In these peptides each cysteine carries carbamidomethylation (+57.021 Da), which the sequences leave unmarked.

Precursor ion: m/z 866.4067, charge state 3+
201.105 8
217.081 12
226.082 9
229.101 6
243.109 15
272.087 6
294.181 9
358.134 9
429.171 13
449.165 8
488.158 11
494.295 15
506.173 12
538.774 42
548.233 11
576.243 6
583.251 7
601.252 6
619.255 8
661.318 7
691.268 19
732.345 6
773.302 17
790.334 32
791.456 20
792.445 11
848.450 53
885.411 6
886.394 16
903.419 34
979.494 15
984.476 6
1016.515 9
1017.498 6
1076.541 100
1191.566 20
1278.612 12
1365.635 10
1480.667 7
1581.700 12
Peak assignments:
294.18 → y2
494.30 → y4
848.45 → y8
979.49 → y9
1076.54 → y10
538.77 → y10(2+)
1191.57 → y11
1278.61 → y12
1365.64 → y13
1480.67 → y14
1581.70 → y15
243.11 → b2
358.13 → b3
429.17 → b4
576.24 → b5
691.27 → b6
790.33 → b7
903.42 → b8
1016.52 → b9
226.08 → b2-NH3
773.30 → b7-NH3
885.41 → b8-H2O
886.39 → b8-NH3
201.11 → internal PM-CO
217.08 → internal TD
229.10 → internal PM
449.17 → internal DAFD
583.25 → internal PMGPAE
Hits:
1) NQDAFDVIITDSSDPMGPAESLFK (confidence 99%)
Theoretical neutral mass: 2596.2003 Da
Precursor error: -0.8 ppm
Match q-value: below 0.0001
Order not shown by the fragments: N1-Q2, G17-E20, S21-L22, F23-K24

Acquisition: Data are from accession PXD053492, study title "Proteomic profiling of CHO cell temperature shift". Source species: Cricetulus griseus. Sample details: strain: CHO-K1 (monoclonal antibody producing); material: cells; medium: SFM-II; treatment: 37 °C (no shift). Proteins were subjected to digestion with trypsin. The peptide ions were fragmented by HCD; the mass spectrometer was Orbitrap Eclipse.